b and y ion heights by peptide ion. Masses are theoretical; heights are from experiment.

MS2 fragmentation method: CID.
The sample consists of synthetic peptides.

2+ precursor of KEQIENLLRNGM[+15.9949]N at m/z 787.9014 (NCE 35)
<pre>
258.145;12 b2
280.096;6 y2
337.118;12 y3
386.203;6 b3
474.240;6 y8++
499.287;18 b4
562.825;18 b9++
607.262;29 y5
628.330;35 b5
648.357;24 b11++
659.333;12 y11++
720.346;24 y6
721.875;94 b12++
723.854;29 y12++
742.373;18 b6
833.430;6 y7
855.457;29 b7
947.473;18 y8
968.541;59 b8
1076.515;18 y9
1124.642;100 b9
1189.599;6 y10
1238.685;6 b10
1317.658;6 y11
1446.701;18 y12
</pre>

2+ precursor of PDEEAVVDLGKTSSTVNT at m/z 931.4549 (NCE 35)
<pre>
333.177;2 y3
342.130;20 b3
434.225;4 y4
471.172;23 b4
504.272;2 y10++
521.257;9 y5
542.209;30 b5
577.290;2 b11++
608.289;4 y6
611.320;5 y12++
627.814;10 b12++
641.278;72 b6
660.854;15 y13++
671.330;6 b13++
696.372;9 y14++
709.336;15 y7
714.846;6 b14++
740.346;73 b7
760.894;9 y15++
765.370;18 b15++
814.904;24 b16++
825.415;16 y16++
837.431;33 y8
855.373;71 b8
871.926;100 b17++
882.929;16 y17++
894.453;84 y9
968.457;52 b9
1007.537;48 y10
1025.479;10 b10
1122.564;72 y11
1153.573;34 b11
1221.632;46 y12
1254.621;16 b12
1320.701;20 y13
1341.653;28 b13
1391.738;9 y14
1428.685;16 b14
1520.780;2 y15
1529.733;13 b15
1628.801;21 b16
</pre>

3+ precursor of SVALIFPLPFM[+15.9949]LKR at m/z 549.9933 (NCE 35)
<pre>
187.108;7 b2
258.145;6 b3
371.229;6 b4
460.773;3 y7++
484.313;6 b5
509.299;6 y8++
582.834;30 y9++
631.381;1 b6
639.376;35 y10++
695.918;19 y11++
731.436;100 y12++
</pre>

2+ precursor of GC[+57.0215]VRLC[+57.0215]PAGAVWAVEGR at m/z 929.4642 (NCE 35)
<pre>
317.128;3 b3
361.183;6 y3
444.240;1 y8++
457.720;6 b8++
460.251;6 y4
473.229;16 b4
521.750;7 b10++
531.289;8 y5
556.796;3 y11++
571.284;2 b11++
586.313;8 b5
636.811;2 y12++
664.324;7 b12++
699.842;17 b13++
717.368;18 y6
746.344;15 b6
749.376;2 b14++
771.404;3 y14++
816.436;9 y7
820.938;16 y15++
842.408;2 b16++
843.396;3 b7
887.473;18 y8
900.953;7 y16++
914.434;11 b8
944.495;15 y9
971.455;12 b9
1015.532;9 y10
1042.492;15 b10
1112.585;100 y11
1141.561;37 b11
1272.615;48 y12
1327.640;17 b12
1385.699;36 y13
1398.677;12 b13
1497.745;17 b14
1541.801;1 y14
1626.788;56 b15
1683.809;15 b16
</pre>

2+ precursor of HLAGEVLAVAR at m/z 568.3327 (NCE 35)
<pre>
246.156;1 y2
251.150;46 b2
304.164;16 b6++
322.187;4 b3
345.224;2 y3
379.209;1 b4
416.262;4 y4
508.251;4 b5
529.346;5 y5
607.320;3 b6
628.414;7 y6
720.404;3 b7
757.457;3 y7
791.441;2 b8
814.478;27 y8
885.515;100 y9
890.509;2 b9
961.547;1 b10
998.599;13 y10
</pre>

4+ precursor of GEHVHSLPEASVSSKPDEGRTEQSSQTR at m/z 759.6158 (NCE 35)
<pre>
289.648;1 y5++
324.130;16 b3
380.690;1 b7++
423.199;14 b4
429.217;2 b8++
491.257;1 y4
493.738;5 b9++
497.566;2 y13+++
515.927;1 b15+++
529.257;5 b10++
540.264;3 y14+++
546.773;1 y9++
560.258;12 b5
569.275;3 y15+++
572.773;7 b11++
575.284;45 y10++
578.289;3 y5
586.620;1 b17+++
598.286;12 y16+++
622.307;2 b12++
629.634;3 b18+++
631.308;12 y17+++
639.805;68 y11++
647.290;7 b6
648.641;3 b19+++
660.319;7 y18+++
665.823;4 b13++
683.998;23 y19+++
697.319;4 y12++
700.675;6 b20+++
706.348;7 y6
709.339;7 b14++
727.012;3 y20+++
734.358;2 b21+++
745.845;58 y13++
773.386;2 b15++
777.372;2 b22+++
797.058;21 y22+++
809.893;19 y14++
826.069;27 y23+++
835.390;2 y7
853.409;41 y15++
857.426;2 b8
871.755;35 y24+++
879.426;23 b17++
896.925;100 y16++
904.778;23 y25+++
920.766;3 b26+++
936.438;4 y8
943.948;14 b18++
946.459;21 y17++
950.464;3 y26+++
954.448;3 b27+++
972.458;2 b19++
986.469;6 b9
989.975;27 y18++
1025.493;19 y19++
1057.506;6 b10
1090.015;2 y20++
1138.541;43 y21++
1144.538;4 b11
1149.561;1 y10
1195.083;7 y22++
1229.583;1 b23++
1238.599;8 y23++
1243.607;4 b12
1278.603;2 y11
1330.639;2 b13
1417.671;1 b14
</pre>

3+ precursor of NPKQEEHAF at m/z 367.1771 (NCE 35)
<pre>
166.086;5 y1
212.103;5 b2
237.123;4 y2
252.116;2 y4++
299.153;1 b5++
316.637;2 y5++
340.198;8 b3
374.182;2 y3
432.204;5 b7++
444.714;13 y7++
468.257;11 b4
493.241;100 y8++
503.225;9 y4
632.267;4 y5
</pre>

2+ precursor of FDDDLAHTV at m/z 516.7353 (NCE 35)
<pre>
219.134;3 y2
263.103;26 b2
328.174;8 y6++
356.193;13 y3
378.130;10 b3
407.672;1 b7++
427.230;25 y4
458.196;100 b8++
493.157;20 b4
540.314;13 y5
606.241;12 b5
655.341;16 y6
677.278;6 b6
770.368;74 y7
814.337;6 b7
885.395;15 y8
915.384;4 b8
</pre>

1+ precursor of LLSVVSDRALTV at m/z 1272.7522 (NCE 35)
<pre>
413.276;2 b4
512.344;2 b5
559.356;100 y5
674.383;4 y6
714.403;1 b7
761.415;7 y7
860.484;3 y8
870.504;40 b8
941.541;10 b9
959.552;10 y9
1046.584;10 y10
1054.625;10 b10
1155.673;34 b11
1159.668;7 y11
</pre>

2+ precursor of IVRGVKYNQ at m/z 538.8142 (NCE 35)
<pre>
213.160;7 b2
261.119;28 y2
354.687;5 y6++
369.261;33 b3
408.758;16 b7++
424.183;39 y3
426.282;8 b4
432.738;18 y7++
465.780;67 b8++
482.272;26 y8++
525.351;69 b5
552.278;23 y4
651.346;3 y5
653.446;100 b6
708.367;23 y6
816.509;64 b7
864.469;13 y7
930.552;54 b8
</pre>

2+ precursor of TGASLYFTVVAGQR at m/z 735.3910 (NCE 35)
<pre>
230.114;1 b3
303.178;4 y2
317.146;2 b4
360.199;43 y3
430.230;13 b5
431.236;57 y4
530.305;58 y5
577.322;3 y10++
593.293;18 b6
620.838;4 y11++
629.373;30 y6
656.356;5 y12++
684.867;3 y13++
730.421;9 y7
740.361;3 b7
841.409;10 b8
877.489;84 y8
940.477;17 b9
1039.546;25 b10
1040.552;100 y9
1110.583;23 b11
1153.636;11 y10
1167.604;5 b12
1240.668;6 y11
1295.663;8 b13
</pre>

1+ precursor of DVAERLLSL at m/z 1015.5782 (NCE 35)
<pre>
571.283;8 b5
601.403;18 y5
684.367;3 b6
730.446;2 y6
797.452;5 b7
801.483;4 y7
884.484;7 b8
900.551;100 y8
</pre>

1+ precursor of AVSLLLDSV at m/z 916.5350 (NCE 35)
<pre>
371.229;6 b4
433.229;2 y4
484.313;37 b5
546.313;11 y5
597.397;56 b6
659.397;8 y6
712.424;65 b7
746.429;15 y7
799.456;100 b8
</pre>